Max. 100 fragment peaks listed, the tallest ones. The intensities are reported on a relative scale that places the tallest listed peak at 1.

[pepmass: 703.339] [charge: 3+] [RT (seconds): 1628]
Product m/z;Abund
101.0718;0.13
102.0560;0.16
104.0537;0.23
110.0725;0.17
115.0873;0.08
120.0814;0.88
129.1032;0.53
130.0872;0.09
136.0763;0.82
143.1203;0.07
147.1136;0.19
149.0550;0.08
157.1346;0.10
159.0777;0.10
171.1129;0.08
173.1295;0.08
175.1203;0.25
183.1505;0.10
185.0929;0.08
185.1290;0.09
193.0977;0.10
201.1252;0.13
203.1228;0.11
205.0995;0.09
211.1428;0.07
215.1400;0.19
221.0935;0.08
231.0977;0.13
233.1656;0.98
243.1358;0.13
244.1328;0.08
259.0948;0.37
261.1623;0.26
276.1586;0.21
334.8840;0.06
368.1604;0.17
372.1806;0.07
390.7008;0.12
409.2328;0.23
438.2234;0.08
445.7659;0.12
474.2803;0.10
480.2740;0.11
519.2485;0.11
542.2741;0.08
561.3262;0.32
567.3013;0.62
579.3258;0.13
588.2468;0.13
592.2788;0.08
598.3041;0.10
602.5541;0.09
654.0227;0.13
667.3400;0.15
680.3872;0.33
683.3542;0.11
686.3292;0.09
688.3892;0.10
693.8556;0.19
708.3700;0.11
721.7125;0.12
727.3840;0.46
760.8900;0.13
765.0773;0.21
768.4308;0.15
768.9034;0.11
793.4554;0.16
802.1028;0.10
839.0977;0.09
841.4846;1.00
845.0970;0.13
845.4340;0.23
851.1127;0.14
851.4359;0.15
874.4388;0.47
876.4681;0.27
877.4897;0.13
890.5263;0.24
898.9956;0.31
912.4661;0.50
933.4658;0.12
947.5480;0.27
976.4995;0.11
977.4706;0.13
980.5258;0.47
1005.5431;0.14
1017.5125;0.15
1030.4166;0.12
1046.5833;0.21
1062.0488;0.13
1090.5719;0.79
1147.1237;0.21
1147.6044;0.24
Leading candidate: LGNGMDPESEMGPLISAPHR (99%)
Chemical formula: C88H142N26O30S2
Calculated mass: 2106.9827 Da
Share of listed intensity explained: 17%
Precursor neutral mass: 2106.995 Da
Fragment annotation: 175.1203 y1 +R; 409.2328 y3 +PH; 480.2740 y4 +A; 567.3013 y5 +S; 680.3872 y6 +I; 890.5263 y8 +PL; 445.7659 y8++; 947.5480 y9 +G; 474.2803 y9++; 760.8900 y14++; 171.1129 b2 +LG; 588.2468 b6; 1030.4166 b10; 143.1203 a2; 102.0560 imm(E); 104.0537 imm(M); 110.0725 imm(H)

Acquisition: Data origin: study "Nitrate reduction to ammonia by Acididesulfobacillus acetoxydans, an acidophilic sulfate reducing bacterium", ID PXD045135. The sample was taken from Acididesulfobacillus acetoxydans. Recorded for this sample: strain: DSM 29876; material: cells; medium: anoxic basal medium with glycerol and yeast extract; time: mid-exponential phase; treatment: nitrate as electron acceptor (20 mM nitrate). Digested with trypsin. Acquisition: HCD on Orbitrap Exploris 480.